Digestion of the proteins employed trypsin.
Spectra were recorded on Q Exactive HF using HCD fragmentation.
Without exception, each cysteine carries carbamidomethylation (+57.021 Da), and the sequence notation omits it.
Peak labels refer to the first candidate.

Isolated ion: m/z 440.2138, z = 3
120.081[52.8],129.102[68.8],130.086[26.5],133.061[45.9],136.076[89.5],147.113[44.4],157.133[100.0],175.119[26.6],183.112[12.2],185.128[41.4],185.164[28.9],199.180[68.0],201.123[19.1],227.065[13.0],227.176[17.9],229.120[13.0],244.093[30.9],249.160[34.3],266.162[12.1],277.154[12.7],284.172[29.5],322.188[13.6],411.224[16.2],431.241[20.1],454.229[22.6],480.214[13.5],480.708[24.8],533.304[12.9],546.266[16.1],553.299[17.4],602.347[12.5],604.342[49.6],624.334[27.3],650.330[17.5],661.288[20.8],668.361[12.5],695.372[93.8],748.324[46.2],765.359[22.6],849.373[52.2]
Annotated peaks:
- imm F, 120.08
- y1-H2O, 129.10
- y1-NH3, 130.09
- y1, 147.11
- a2, 199.18
- b2, 227.18
- y2-H2O, 266.16
- y2, 284.17
- y3, 431.24
- y8-H2O^2+, 480.21
- y8-NH3^2+, 480.71
- y4, 546.27
- b5-H2O, 553.30
- y5, 661.29
- y6, 748.32
- y7, 849.37
Candidate: LLDQTSDDFHK (99%)
Monoisotopic mass: 1317.6201 Da
Mass error: -0.4 ppm
Share of listed intensity explained: 41%
Backbone bonds with an ion: 8 of 10
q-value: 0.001